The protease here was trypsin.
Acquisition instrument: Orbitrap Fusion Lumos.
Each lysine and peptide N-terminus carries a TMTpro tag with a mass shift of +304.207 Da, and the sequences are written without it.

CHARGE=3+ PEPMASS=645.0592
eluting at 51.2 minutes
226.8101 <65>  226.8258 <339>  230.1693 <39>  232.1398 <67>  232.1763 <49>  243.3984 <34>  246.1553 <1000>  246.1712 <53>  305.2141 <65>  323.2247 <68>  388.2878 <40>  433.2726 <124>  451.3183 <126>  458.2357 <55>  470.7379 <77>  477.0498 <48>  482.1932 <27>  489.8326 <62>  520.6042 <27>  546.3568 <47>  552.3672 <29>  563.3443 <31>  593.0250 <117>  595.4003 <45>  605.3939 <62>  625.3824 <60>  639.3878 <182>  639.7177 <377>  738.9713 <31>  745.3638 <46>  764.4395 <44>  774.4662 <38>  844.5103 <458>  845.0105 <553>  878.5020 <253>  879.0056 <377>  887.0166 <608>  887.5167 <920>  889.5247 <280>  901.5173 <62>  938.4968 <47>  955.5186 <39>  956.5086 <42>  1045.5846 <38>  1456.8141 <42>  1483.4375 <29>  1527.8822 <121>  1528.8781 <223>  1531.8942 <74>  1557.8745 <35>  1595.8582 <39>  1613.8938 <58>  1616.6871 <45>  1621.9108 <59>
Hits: {"QIKPLMRPDAR": "near certain, 99%"}
Mods: only the fixed ones
Calculated mass: 1932.1588 Da
Cleavages seen: 5 of 10
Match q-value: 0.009
Residues the ladder does not order: P4-R7, P8-D9, A10-R11
Peak identities:
226.8101 <65>(?)  226.8258 <339>(?)  230.1693 <39>(?)  232.1398 <67>(?)  232.1763 <49>(?)  243.3984 <34>(?)  246.1553 <1000>(y2)  246.1712 <53>(?)  305.2141 <65>(tag ion)  323.2247 <68>(?)  388.2878 <40>(?)  433.2726 <124>(b1)  451.3183 <126>(?)  458.2357 <55>(y4)  470.7379 <77>(?)  477.0498 <48>(?)  482.1932 <27>(?)  489.8326 <62>(b3^2)  520.6042 <27>(?)  546.3568 <47>(b2)  552.3672 <29>(?)  563.3443 <31>(?)  593.0250 <117>(?)  595.4003 <45>(?)  605.3939 <62>(?)  625.3824 <60>(?)  639.3878 <182>(precursor-NH3^3)  639.7177 <377>(precursor-NH3^3+i)  738.9713 <31>(?)  745.3638 <46>(?)  764.4395 <44>(?)  774.4662 <38>(?)  844.5103 <458>(b9^2)  845.0105 <553>(b9^2+i)  878.5020 <253>(?)  879.0056 <377>(?)  887.0166 <608>(?)  887.5167 <920>(?)  889.5247 <280>(?)  901.5173 <62>(?)  938.4968 <47>(?)  955.5186 <39>(y8)  956.5086 <42>(?)  1045.5846 <38>(?)  1456.8141 <42>(?)  1483.4375 <29>(?)  1527.8822 <121>(?)  1528.8781 <223>(?)  1531.8942 <74>(?)  1557.8745 <35>(?)  1595.8582 <39>(?)  1613.8938 <58>(?)  1616.6871 <45>(?)  1621.9108 <59>(?)